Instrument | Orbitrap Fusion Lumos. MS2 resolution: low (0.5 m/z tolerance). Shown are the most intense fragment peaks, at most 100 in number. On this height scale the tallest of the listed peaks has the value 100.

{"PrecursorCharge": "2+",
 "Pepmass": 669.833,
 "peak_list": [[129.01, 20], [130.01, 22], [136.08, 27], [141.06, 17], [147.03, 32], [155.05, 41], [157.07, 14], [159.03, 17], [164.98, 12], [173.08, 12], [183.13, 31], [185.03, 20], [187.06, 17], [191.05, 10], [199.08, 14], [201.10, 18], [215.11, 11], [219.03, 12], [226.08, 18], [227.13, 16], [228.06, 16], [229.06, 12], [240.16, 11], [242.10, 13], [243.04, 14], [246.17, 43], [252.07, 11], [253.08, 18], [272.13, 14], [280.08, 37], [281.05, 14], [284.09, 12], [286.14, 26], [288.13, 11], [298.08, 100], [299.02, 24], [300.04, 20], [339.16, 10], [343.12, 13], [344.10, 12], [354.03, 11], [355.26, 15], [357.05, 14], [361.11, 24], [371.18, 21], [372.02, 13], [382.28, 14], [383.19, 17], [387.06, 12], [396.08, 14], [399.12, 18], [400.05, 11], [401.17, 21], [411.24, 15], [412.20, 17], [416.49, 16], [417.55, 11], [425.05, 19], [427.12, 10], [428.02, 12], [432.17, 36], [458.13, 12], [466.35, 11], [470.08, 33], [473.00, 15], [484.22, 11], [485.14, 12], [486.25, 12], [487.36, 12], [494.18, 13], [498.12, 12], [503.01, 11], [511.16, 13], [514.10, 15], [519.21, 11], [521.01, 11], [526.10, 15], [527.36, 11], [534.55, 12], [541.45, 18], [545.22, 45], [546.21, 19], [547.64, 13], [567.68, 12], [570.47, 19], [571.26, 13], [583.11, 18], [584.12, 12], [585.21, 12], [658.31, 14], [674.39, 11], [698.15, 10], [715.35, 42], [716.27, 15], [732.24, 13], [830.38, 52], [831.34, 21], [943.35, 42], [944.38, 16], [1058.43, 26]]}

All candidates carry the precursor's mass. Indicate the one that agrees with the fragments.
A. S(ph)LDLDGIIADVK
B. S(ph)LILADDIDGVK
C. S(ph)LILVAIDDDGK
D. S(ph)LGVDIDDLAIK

A fits best.

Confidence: 0.99
Explained peaks:
  129.01 y1-H2O
  130.01 y1-NH3
  147.03 y1
  183.13 b2-H3PO4
  246.17 y2
  253.08 a2
  281.05 b2
  298.08 b3-H3PO4
  343.12 y3-H2O
  361.11 y3
  396.08 b3
  411.24 b4-H3PO4
  432.17 y4
  526.10 b5-H3PO4
  545.22 y5
  546.21 y5 13C
  583.11 b6-H3PO4
  658.31 y6
  715.35 y7
  716.27 y7 13C
  830.38 y8
  831.34 y8 13C
  943.35 y9
  944.38 y9 13C
  1058.43 y10